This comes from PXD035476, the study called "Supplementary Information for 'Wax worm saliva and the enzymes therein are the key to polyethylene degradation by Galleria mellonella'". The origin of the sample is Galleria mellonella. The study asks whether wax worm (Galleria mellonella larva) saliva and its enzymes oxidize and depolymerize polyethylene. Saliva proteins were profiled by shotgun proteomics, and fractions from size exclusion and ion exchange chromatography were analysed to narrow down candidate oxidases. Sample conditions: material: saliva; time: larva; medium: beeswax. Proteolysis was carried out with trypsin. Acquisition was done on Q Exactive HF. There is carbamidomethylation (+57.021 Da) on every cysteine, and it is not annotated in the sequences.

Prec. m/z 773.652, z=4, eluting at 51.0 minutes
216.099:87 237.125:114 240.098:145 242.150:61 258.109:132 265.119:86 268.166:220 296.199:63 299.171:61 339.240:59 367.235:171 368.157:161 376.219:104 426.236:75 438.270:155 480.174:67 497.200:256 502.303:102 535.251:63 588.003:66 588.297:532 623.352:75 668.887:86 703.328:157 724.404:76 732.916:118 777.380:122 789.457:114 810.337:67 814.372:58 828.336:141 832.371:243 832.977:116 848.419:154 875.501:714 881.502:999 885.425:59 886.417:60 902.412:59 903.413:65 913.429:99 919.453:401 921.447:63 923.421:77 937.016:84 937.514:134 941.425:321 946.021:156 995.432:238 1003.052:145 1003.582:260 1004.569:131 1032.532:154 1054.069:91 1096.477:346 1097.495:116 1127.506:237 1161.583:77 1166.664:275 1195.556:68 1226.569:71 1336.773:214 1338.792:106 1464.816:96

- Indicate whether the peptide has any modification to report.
  Yes. Mods: oxidation on M8.

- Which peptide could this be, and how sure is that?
  1. APVVAANM[Oxidation]DTTNEPSLQGLYKPYIVVER: 0.99

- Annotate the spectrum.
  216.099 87 TN internal
237.125 114 ?
240.098 145 ?
242.150 61 LQ internal
258.109 132 ?
265.119 86 ?
268.166 220 b3
296.199 63 PVV internal
299.171 61 LQG internal
339.240 59 a4
367.235 171 b4
368.157 161 ?
376.219 104 ?
426.236 75 PSLQ internal
438.270 155 b5
480.174 67 ?
497.200 256 ?
502.303 102 y4
535.251 63 ?
588.003 66 y15^3+
588.297 532 ?
623.352 75 b7
668.887 86 y11^2+
703.328 157 ?
724.404 76 y12-NH3^2+
732.916 118 y12^2+
777.380 122 ?
789.457 114 y13^2+
810.337 67 ?
814.372 58 ?
828.336 141 ?
832.371 243 ?
832.977 116 y14^2+
848.419 154 ?
875.501 714 y7
881.502 999 y15^2+
885.425 59 b9
886.417 60 ?
902.412 59 ?
903.413 65 ?
913.429 99 ?
919.453 401 ?
921.447 63 ?
923.421 77 ?
937.016 84 y16-H2O^2+
937.514 134 y16-NH3^2+
941.425 321 ?
946.021 156 y16^2+
995.432 238 ?
1003.052 145 y17^2+
1003.582 260 y8
1004.569 131 ?
1032.532 154 ?
1054.069 91 ?
1096.477 346 ?
1097.495 116 ?
1127.506 237 ?
1161.583 77 ?
1166.664 275 y9
1195.556 68 ?
1226.569 71 ?
1336.773 214 y11
1338.792 106 ?
1464.816 96 y12

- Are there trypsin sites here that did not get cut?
  No missed sites.

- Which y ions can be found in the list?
  y4, y7, y8, y9, y11, y12, y13, y14, y15, y16 and y17.

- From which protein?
  apyrase (Apl, A0A3G1T1Q5), residues 142 to 169; it is shared, with other genes numbering 1.

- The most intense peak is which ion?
  The signal at m/z 881.502 corresponds to y15^2+, namely the last 15 residues (PSLQGLYKPYIVVER), charge 2+.